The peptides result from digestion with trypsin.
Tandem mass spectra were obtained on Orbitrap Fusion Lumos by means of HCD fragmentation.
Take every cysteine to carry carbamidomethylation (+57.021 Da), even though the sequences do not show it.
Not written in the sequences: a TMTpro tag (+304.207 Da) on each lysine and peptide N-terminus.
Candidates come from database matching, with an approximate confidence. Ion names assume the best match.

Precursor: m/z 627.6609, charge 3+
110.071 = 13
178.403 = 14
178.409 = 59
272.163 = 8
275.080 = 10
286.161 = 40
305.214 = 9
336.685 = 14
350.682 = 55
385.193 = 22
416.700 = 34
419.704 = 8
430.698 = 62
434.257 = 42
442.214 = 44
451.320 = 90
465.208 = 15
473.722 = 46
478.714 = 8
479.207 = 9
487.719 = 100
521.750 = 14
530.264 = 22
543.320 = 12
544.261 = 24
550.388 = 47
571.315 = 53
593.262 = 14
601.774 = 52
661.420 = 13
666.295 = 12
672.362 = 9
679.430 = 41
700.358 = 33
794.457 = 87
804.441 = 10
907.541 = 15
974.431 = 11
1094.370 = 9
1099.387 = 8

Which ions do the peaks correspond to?
imm. H: 110.071
int. CN: 275.080
b2^2: 286.161
intact tag: 305.214
b3^2: 350.682
b4^2: 430.698
b1: 434.257
y1: 451.320
b5-H2O^2: 478.714
b5-NH3^2: 479.207
b5^2: 487.719
a2: 543.320
b6^2: 544.261
y2: 550.388
b2: 571.315
b7-NH3^2: 593.262
b7^2: 601.774
y3-H2O: 661.420
b8^2: 666.295
a3: 672.362
y3: 679.430
b3: 700.358
y4: 794.457
y5: 907.541
b5: 974.431

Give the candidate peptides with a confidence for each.
EHECNIDEVK (confident, 99%)

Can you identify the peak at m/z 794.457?
It is y4 at m/z 794.457: the last 4 residues (DEVK), charge 1+.

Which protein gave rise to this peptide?
Retinoblastoma-associated protein (RB1, P06400), residues 280 to 289.

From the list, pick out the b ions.
b1, b2, b3, b4, b5, b6, b7 and b8.

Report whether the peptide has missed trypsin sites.
None were missed.